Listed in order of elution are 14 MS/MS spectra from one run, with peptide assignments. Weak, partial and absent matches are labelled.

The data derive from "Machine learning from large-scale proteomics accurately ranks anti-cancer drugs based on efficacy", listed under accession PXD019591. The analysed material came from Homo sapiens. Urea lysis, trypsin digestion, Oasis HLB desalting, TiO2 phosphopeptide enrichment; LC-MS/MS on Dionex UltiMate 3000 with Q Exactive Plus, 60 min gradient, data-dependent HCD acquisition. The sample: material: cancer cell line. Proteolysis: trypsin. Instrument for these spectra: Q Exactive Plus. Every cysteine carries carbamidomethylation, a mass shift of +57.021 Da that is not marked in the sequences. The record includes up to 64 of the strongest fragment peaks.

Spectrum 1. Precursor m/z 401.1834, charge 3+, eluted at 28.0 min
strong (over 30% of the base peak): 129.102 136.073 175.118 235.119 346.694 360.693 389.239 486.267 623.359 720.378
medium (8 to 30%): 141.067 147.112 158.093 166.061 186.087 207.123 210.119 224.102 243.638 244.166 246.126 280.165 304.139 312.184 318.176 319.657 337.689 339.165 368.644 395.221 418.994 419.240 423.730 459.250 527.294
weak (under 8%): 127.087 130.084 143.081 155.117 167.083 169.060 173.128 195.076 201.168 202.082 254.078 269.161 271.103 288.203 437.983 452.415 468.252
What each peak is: {"129.102": "y1-H2O", "130.084": "y1-NH3", "147.112": "y1", "186.087": "int. AGG", "202.082": "b2", "243.638": "y6++", "271.103": "b3-H3PO4", "318.176": "y4", "360.693": "y8++", "486.267": "y6", "720.378": "y8"}
Best match: SNS(+79.97)LPHPAGGGK, 75% or S(+79.97)NSLPHPAGGGK, 25%
From protein: Dystrophia myotonica WD repeat-containing protein (DMWD, Q09019)

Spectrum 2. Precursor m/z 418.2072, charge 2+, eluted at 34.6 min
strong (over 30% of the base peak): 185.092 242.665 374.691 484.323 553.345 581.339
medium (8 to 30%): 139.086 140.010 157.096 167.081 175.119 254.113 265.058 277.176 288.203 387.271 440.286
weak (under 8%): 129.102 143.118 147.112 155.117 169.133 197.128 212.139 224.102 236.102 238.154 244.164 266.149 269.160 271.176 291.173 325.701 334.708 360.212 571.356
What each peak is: {"157.096": "a2", "167.081": "b2-H2O", "169.133": "int. PV-CO", "175.119": "y1", "185.092": "b2", "197.128": "int. PV", "242.665": "y4++", "254.113": "b3-H3PO4", "265.058": "int. PS(+79.97)", "271.176": "y2-NH3", "277.176": "y5-H3PO4++", "288.203": "y2", "325.701": "y6-H3PO4++", "374.691": "y6++", "387.271": "y3", "484.323": "y4", "553.345": "y5-H3PO4"}
Best match: SPS(+79.97)PVLR, 98%
Formula: C33H59N10O13P; From protein: Eukaryotic translation initiation factor 4 gamma 3 (EIF4G3, O43432)

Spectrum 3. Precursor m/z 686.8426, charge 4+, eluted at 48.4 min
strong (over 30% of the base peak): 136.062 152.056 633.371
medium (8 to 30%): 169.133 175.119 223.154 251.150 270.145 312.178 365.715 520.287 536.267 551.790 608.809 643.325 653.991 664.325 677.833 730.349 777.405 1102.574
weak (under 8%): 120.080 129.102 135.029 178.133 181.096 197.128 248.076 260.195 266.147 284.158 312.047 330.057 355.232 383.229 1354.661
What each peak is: {"169.133": "int. PV-CO", "175.119": "y1", "197.128": "int. PV", "223.154": "a2", "251.150": "b2", "266.147": "int. PVS-H2O", "270.145": "int. PTA", "284.158": "int. PVS", "312.178": "y2", "355.232": "int. LLQ", "365.715": "b7++", "383.229": "int. IPTA", "520.287": "b5", "536.267": "y4", "551.790": "y9++", "608.809": "y10++", "633.371": "b6", "643.325": "y11-H3PO4++", "664.325": "y5", "730.349": "y13-H3PO4++", "777.405": "y6", "1102.574": "y9"}
Best match: HIPTALPVSGTLSSS(+79.97)NPDLLQSHHR, 60% or HIPTALPVSGTLS(+79.97)SSNPDLLQSHHR, 20% or HIPTALPVSGTLSS(+79.97)SNPDLLQSHHR, 15%
From protein: Rap guanine nucleotide exchange factor 2 (RAPGEF2, Q9Y4G8)

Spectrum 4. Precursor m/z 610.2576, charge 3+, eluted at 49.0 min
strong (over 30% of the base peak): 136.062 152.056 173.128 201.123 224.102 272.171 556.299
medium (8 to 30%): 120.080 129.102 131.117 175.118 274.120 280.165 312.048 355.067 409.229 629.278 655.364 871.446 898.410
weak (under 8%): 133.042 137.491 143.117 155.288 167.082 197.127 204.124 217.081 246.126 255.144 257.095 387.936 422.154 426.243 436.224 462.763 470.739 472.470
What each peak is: {"120.080": "immonium F", "133.042": "immonium C(cam)", "173.128": "a2", "175.118": "y1", "201.123": "b2", "217.081": "int. SE", "246.126": "int. LC-CO", "255.144": "y2-NH3", "272.171": "y2", "274.120": "int. LC", "409.229": "y3", "436.224": "y7++", "556.299": "y4", "629.278": "y11-H3PO4++", "655.364": "y5", "871.446": "y7"}
Best match: SILCS(+79.97)DSDSEVFHPR, 65% or SILCSDS(+79.97)DSEVFHPR, 30%
From protein: Uncharacterized protein KIAA0232 (KIAA0232, Q92628)

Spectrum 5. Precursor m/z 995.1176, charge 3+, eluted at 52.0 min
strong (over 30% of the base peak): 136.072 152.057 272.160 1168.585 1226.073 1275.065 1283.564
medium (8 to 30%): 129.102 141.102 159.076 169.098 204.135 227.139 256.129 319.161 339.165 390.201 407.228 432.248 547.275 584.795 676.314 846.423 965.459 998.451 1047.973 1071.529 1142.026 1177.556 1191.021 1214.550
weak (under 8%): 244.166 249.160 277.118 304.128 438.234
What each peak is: {"129.102": "y1-H2O", "141.102": "int. PA-CO", "159.076": "b2", "169.098": "int. PA", "204.135": "y2", "244.166": "a3", "256.129": "int. PAS", "272.160": "b3", "319.161": "y3", "432.248": "y4", "547.275": "y5", "584.795": "y11++", "676.314": "y6", "846.423": "y8", "998.451": "y18-H3PO4++", "1071.529": "y10", "1142.026": "y21-H3PO4++", "1168.585": "y11", "1177.556": "y22-H3PO4++", "1191.021": "y21++", "1226.073": "y23-H3PO4++", "1275.065": "y23++"}
Best match: TGLYPASTVCPTREDS(+79.97)PPQAVEDLDGK, 80% or TGLYPASTVCPT(+79.97)REDSPPQAVEDLDGK, 15%
From protein: Erythroid transcription factor (GATA1, P15976)

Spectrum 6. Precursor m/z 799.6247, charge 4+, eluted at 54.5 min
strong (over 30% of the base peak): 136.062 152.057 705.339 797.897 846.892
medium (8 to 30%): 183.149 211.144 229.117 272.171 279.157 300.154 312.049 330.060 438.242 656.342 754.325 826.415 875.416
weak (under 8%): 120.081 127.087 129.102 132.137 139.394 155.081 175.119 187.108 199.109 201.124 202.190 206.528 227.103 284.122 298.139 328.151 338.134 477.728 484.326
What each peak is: {"175.119": "y1", "201.124": "a2", "229.117": "b2", "272.171": "y2", "284.122": "int. PGE", "298.139": "int. PEA", "300.154": "b3", "438.242": "y4-H3PO4", "705.339": "y13-H3PO4++", "754.325": "y13++", "846.892": "y16-H3PO4++", "875.416": "y17-H3PO4++"}
Best match: VEAVEEPEAAPILGPGEPGPQAPSRT(+79.97)PS(+79.97)PR, 65% or VEAVEEPEAAPILGPGEPGPQAPS(+79.97)RTPS(+79.97)PR, 25%
From protein: Zinc finger protein ZFPM1 (ZFPM1, Q8IX07)

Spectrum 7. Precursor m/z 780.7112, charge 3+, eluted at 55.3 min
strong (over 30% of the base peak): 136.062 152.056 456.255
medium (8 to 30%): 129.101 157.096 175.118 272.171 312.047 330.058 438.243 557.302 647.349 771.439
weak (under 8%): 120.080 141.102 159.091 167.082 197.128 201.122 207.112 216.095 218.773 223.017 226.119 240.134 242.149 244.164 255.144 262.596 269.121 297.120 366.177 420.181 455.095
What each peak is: {"120.080": "immonium F", "129.101": "a2", "157.096": "b2", "175.118": "y1", "255.144": "y2-NH3", "272.171": "y2", "438.243": "y4-H2O", "456.255": "y4", "557.302": "y5", "771.439": "y7"}
Best match: GVASSPAISFGQQS(+79.97)TATLTPSPR, 30% or GVASS(+79.97)PAISFGQQSTATLTPSPR, 25% or GVASSPAISFGQQST(+79.97)ATLTPSPR, 15% or GVAS(+79.97)SPAISFGQQSTATLTPSPR, 10% or other, 20%

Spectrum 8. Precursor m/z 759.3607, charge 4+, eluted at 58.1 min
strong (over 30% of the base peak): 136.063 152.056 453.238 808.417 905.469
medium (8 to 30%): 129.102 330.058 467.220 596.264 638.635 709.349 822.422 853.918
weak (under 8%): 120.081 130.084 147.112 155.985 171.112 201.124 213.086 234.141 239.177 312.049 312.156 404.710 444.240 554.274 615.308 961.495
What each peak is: {"129.102": "y1-H2O", "130.084": "y1-NH3", "147.112": "y1", "201.124": "int. TV", "213.086": "b2-H2O", "312.156": "b3-H2O", "404.710": "y8++", "453.238": "y9++", "467.220": "b4", "596.264": "b5", "709.349": "b6", "808.417": "y8", "822.422": "b7", "853.918": "b15-H3PO4++", "905.469": "y9"}
Best match: (+42.01)-STVHEILCKLS(+79.97)LEGDHSTPPSAYGSVK, 65% or (+42.01)-STVHEILCKLSLEGDHST(+79.97)PPSAYGSVK, 15% or (+42.01)-STVHEILCKLSLEGDHS(+79.97)TPPSAYGSVK, 10%

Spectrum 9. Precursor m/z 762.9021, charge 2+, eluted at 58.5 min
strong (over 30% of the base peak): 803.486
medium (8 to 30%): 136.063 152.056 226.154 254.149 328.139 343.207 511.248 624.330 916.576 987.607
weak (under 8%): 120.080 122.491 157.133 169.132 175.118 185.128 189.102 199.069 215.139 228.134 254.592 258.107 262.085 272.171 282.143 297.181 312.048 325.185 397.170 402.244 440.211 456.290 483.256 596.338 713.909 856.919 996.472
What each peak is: {"157.133": "int. LA-CO", "175.118": "y1", "185.128": "int. LA", "254.149": "b3-H3PO4", "258.107": "int. ADA", "272.171": "y2", "325.185": "b4-H3PO4", "343.207": "y3", "402.244": "y7++", "440.211": "b5-H3PO4", "456.290": "y4", "511.248": "b6-H3PO4", "624.330": "b7-H3PO4", "713.909": "p-H3PO4++", "803.486": "y7", "916.576": "y8", "987.607": "y9"}
Best match: AS(+79.97)LADALPLHIAPR, 99%
Formula: C65H110N19O21P; From protein: E3 ubiquitin-protein ligase ZNRF1 (ZNRF1, Q8ND25)

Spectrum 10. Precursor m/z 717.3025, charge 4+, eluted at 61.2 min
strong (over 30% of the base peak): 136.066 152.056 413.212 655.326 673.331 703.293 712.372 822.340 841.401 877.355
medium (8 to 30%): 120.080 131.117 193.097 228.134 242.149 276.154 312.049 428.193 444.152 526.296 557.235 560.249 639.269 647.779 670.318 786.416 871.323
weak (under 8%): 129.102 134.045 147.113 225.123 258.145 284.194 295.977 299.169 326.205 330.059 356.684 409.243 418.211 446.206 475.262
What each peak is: {"129.102": "y1-H2O", "147.113": "y1", "228.134": "b2", "258.145": "y2-H2O", "276.154": "y2", "284.194": "int. GLI", "299.169": "int. LQG", "356.684": "y6++", "413.212": "y3", "526.296": "y4", "560.249": "b6", "655.326": "b7-H2O", "673.331": "b7", "786.416": "b8", "841.401": "y7", "871.323": "y15-H3PO4++"}
Best match: VQSGMGLILQGYES(+79.97)GS(+79.97)EEEGEIHEK, 35% or VQSGMGLILQGY(+79.97)ES(+79.97)GSEEEGEIHEK, 30% or VQSGMGLILQGY(+79.97)ESGS(+79.97)EEEGEIHEK, 25%
From protein: Serine/threonine-protein kinase PRP4 homolog (PRP4K, Q13523)

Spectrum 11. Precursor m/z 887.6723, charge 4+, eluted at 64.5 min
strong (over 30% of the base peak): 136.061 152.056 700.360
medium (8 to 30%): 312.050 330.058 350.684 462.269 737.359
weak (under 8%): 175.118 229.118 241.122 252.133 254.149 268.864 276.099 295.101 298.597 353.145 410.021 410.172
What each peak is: {"175.118": "y1", "252.133": "int. PPG", "276.099": "b3", "350.684": "y6++", "462.269": "int. PPAPV", "700.360": "y6", "737.359": "b8"}
Best match: GAM(+15.99)PPAPVPAGTPAPPGPATMMPDGTLGLT(+79.97)PPTTER, 20% or GAM(+15.99)PPAPVPAGT(+79.97)PAPPGPATMMPDGTLGLTPPTTER, 20% or GAM(+15.99)PPAPVPAGTPAPPGPATMMPDGT(+79.97)LGLTPPTTER, 10% or other, 50%

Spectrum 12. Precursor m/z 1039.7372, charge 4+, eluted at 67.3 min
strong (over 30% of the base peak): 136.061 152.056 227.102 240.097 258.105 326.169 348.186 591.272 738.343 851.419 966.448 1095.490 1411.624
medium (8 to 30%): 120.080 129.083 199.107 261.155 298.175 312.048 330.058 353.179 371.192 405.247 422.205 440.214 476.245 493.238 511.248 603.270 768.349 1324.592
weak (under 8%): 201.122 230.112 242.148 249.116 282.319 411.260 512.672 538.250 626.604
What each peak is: {"120.080": "immonium F", "199.107": "int. PE-CO", "201.122": "int. LS", "227.102": "int. PE", "230.112": "a2", "240.097": "b2-H2O", "242.148": "int. QL", "258.105": "b2", "261.155": "y2", "326.169": "int. PEV", "348.186": "y3", "353.179": "b3-H2O", "371.192": "b3", "440.214": "b4-H2O", "476.245": "y4", "511.248": "b5-H2O", "591.272": "y5", "603.270": "y10-H2O++", "738.343": "y6", "768.349": "b7-H2O", "851.419": "y7", "966.448": "y8", "1095.490": "y9", "1324.592": "y11", "1411.624": "y12"}
Best match: EQLSAQELMESGLQIQKS(+79.97)PEPEVLSTQEDLFDQSNK, 65% or EQLSAQELMES(+79.97)GLQIQKSPEPEVLSTQEDLFDQSNK, 20% or EQLS(+79.97)AQELMESGLQIQKSPEPEVLSTQEDLFDQSNK, 5%
From protein: TP53-binding protein 1 (TP53BP1, Q12888)

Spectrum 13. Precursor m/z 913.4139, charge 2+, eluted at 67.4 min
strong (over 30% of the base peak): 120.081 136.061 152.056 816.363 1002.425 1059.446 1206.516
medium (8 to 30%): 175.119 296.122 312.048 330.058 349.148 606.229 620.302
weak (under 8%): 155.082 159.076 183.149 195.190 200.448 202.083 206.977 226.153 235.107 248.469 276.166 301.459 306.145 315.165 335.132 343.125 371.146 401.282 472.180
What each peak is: {"120.081": "immonium F", "159.076": "b2", "175.119": "y1", "202.083": "int. SN", "235.107": "int. FS", "276.166": "y2", "306.145": "b3", "315.165": "int. SNL", "349.148": "int. FSN", "606.229": "y4", "620.302": "b6", "816.363": "y6", "1002.425": "y8", "1059.446": "y9", "1206.516": "y10"}
Best match: SAFSNLFGGEPLSY(+79.97)TR, 95%
Formula: C79H117N20O28P; From protein: Transferrin receptor protein 1 (TFRC, P02786)

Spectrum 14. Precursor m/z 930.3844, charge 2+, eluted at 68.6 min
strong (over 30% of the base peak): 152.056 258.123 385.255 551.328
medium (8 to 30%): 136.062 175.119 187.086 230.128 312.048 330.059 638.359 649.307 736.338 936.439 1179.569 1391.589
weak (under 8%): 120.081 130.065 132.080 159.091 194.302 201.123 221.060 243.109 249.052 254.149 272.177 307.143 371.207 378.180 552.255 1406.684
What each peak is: {"159.091": "immonium W", "175.119": "y1", "201.123": "int. LS", "230.128": "a2", "258.123": "b2", "371.207": "b3", "385.255": "y3", "551.328": "y5-H3PO4", "552.255": "y4", "638.359": "y6-H3PO4", "649.307": "y5", "736.338": "y6", "1391.589": "y12-H3PO4"}
Best match: AWLDEDS(+79.97)NLSPS(+79.97)PLR, 99%
Formula: C74H116N20O32P2; From protein: INO80 complex subunit B (INO80B, Q9C086)